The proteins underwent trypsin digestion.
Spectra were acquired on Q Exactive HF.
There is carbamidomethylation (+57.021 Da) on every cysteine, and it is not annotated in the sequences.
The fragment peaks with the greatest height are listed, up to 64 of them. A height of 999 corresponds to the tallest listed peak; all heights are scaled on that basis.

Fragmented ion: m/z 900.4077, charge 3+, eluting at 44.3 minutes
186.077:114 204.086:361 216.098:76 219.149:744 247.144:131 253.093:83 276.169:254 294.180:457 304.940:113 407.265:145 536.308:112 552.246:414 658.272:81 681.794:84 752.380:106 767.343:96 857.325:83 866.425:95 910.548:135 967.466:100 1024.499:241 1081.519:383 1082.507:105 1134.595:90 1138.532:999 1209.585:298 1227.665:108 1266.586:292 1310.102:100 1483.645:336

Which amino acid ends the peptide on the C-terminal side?
It is lysine (K).

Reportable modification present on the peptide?
Yes, it bears oxidation on M5.

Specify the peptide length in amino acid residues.
A total of 25 residues.

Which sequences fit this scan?
1. VFKEM[Oxidation]EAHDLGCGAGGGTNSEEIFK	99%

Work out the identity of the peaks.
216.098 → internal TN
219.149 → a2
247.144 → b2
253.093 → internal HD
276.169 → y2-H2O
294.180 → y2
407.265 → y3
536.308 → y4
552.246 → b9^2
752.380 → y6
866.425 → y7
967.466 → y8
1024.499 → y9
1081.519 → y10
1138.532 → y11
1209.585 → y12
1266.586 → y13
1483.645 → y15

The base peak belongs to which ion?
m/z 1138.532 = y11; the last 11 residues (GGGTNSEEIFK), charge 1+.